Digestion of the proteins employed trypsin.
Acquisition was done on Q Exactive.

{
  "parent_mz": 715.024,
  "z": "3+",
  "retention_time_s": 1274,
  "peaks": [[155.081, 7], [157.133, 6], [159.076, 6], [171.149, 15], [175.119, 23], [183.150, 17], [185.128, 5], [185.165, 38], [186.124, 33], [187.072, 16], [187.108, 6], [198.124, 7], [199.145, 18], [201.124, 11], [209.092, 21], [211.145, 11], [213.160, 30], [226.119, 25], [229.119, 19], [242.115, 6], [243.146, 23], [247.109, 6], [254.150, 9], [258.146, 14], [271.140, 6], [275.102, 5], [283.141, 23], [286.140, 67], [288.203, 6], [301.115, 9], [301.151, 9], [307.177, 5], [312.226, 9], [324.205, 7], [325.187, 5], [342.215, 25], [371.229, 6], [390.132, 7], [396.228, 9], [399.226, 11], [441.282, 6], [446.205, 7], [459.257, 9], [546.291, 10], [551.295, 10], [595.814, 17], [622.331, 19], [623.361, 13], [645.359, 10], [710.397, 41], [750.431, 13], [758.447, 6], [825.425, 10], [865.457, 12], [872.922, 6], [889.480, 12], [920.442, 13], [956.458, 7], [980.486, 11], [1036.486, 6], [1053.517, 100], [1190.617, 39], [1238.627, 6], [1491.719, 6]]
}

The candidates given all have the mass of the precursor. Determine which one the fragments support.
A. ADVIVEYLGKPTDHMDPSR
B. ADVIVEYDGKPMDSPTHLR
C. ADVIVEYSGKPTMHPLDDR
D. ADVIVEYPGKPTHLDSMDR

B.

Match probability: 99%
Fragment ions:
175.12,y1 +R
288.20,y2 +L
623.36,y5 +PTH
710.40,y6 +S
825.43,y7 +D
956.46,y8 +M
1053.52,y9 +P
1238.63,y11 +GK
872.92,y15 2+
187.07,b2 +AD
286.14,b3 +V
399.23,b4 +I
1036.49,y9-NH3
159.08,a2
258.15,a3
371.23,a4
301.15,int(DGK)
312.23,int(VIV)
Further peaks fit a co-eluting peptide: NKVVLVNGEPLDDKAFTQR/3 at m/z 715.06, with b2 243.15, b3 342.22, b4 441.28, y4 551.30, y5 622.33, y6 750.43, y7 865.46, y8 980.49, y10 1190.62